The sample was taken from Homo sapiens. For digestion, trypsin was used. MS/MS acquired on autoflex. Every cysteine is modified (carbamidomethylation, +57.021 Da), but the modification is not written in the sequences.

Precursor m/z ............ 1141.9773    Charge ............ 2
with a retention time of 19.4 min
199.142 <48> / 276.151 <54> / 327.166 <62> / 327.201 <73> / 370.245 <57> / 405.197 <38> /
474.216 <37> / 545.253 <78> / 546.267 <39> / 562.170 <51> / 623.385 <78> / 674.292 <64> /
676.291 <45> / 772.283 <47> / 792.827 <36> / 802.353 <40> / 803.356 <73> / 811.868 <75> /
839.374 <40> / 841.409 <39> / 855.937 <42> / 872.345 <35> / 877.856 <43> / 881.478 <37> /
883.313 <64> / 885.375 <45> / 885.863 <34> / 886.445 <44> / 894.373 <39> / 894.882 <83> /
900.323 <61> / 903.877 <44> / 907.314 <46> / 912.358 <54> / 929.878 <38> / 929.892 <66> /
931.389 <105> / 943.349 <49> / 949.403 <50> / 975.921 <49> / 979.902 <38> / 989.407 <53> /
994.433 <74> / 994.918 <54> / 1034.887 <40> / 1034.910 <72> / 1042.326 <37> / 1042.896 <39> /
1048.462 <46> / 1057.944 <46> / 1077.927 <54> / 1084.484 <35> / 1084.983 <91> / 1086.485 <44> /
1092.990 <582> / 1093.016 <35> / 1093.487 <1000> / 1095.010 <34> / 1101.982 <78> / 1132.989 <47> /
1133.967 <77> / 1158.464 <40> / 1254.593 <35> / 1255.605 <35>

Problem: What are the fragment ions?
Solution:
| m/z | ion |
|---|---|
| 276.15 | y2 +EK |
| 405.20 | y3 +E |
| 772.28 | y6 +EAS(+79.97) |
| 900.32 | y7 +Q |
| 943.35 | y15++ |
| 1042.90 | y17++ +QA |
| 199.14 | b2 +VV |
| 327.20 | b3 +Q |
| 623.39 | b6 +APK |
| 881.48 | b8 +EE |
| 1254.59 | b11 +EED |
| 474.22 | y4-H3PO4 |
| 545.25 | y5-H3PO4 |
| 674.29 | y6-H3PO4 |
| 802.35 | y7-H3PO4 |
| 883.31 | y7-NH3 |
| 931.39 | y8-H3PO4 |
| 894.37 | y15-H3PO4++ |
| 929.89 | y16-H3PO4++ |
| 811.87 | b14-H2O++ |
| 1092.99 | precursor-H3PO4++ |
| 1132.99 | precursor-H2O++ |
| 894.88 | y15-H3PO4++ isotope |
| 1093.49 | precursor-H3PO4++ isotope |
| 1255.61 | b11 isotope |

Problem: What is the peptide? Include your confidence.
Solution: VVQAPKEEEEDEQEAS(+79.97)EEK (0.99)